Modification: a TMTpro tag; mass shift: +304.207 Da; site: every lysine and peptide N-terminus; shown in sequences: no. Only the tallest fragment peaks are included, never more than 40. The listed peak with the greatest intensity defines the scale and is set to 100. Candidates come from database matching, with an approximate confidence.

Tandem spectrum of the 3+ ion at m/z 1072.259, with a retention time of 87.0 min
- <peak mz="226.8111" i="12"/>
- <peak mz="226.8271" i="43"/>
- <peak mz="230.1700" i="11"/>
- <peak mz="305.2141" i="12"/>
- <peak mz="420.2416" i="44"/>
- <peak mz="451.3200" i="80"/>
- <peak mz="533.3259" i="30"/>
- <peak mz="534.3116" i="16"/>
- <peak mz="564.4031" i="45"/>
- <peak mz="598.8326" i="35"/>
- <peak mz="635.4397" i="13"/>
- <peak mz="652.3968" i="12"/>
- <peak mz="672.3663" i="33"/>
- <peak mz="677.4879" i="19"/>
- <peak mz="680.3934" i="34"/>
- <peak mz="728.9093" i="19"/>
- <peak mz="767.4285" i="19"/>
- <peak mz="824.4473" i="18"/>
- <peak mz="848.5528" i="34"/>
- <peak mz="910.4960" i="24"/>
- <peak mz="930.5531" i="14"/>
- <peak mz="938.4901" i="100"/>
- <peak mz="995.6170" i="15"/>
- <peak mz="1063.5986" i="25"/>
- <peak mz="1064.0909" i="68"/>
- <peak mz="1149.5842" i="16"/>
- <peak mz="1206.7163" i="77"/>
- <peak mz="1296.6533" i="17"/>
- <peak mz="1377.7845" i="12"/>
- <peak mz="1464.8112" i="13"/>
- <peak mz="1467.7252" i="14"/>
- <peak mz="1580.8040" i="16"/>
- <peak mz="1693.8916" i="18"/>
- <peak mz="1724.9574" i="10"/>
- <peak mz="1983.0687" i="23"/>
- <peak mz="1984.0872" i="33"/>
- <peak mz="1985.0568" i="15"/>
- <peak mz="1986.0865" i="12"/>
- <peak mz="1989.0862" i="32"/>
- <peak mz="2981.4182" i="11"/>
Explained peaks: 305.2141 cleaved tag, 451.3200 y1, 534.3116 b8(2+), 564.4031 y2, 598.8326 b9(2+), 635.4397 y3, 672.3663 b10(2+), 728.9093 b11(2+), 930.5531 b7
What it could be: {"SGTPIGIHEFIYPLTQGYDSVALK": "probable, 85%"}
Modifications: only the fixed ones; Elemental formula: C137[13C]14H234N30[15N]4O42; Monoisotopic mass: 3213.7571 Da; Matched intensity: 24%; From protein: Tyrosine--tRNA ligase (tyrS, Q6MNQ2); Protein's organism: Bdellovibrio bacteriovorus; Neutral mass: 3213.755 Da; Order taken from the database: S1-I7, Y12-V21
Probable co-eluting peptide: DLFSGNPNFGNLLK (2+, m/z 1072.60): 533.3259 b2, 677.4879 y3, 680.3934 b3, 767.4285 b4, 824.4473 b5, 848.5528 y5, 938.4901 b6, 995.6170 y6, 1149.5842 b8, 1206.7163 y8, 1296.6533 b9, 1377.7845 y10, 1464.8112 y11, 1467.7252 b11, 1580.8040 b12, 1693.8916 b13, 1724.9574 y13

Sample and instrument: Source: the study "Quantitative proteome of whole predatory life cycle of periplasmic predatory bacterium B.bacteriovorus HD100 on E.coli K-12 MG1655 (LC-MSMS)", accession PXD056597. Species sampled: Bdellovibrio bacteriovorus HD100. Conditions of this sample: strain: HD100 and K-12 MG1655; material: cell pellet; genotype: wild type; medium: Ca/HEPES buffer. The sample was digested using trypsin. Spectra were acquired on Orbitrap Fusion Lumos.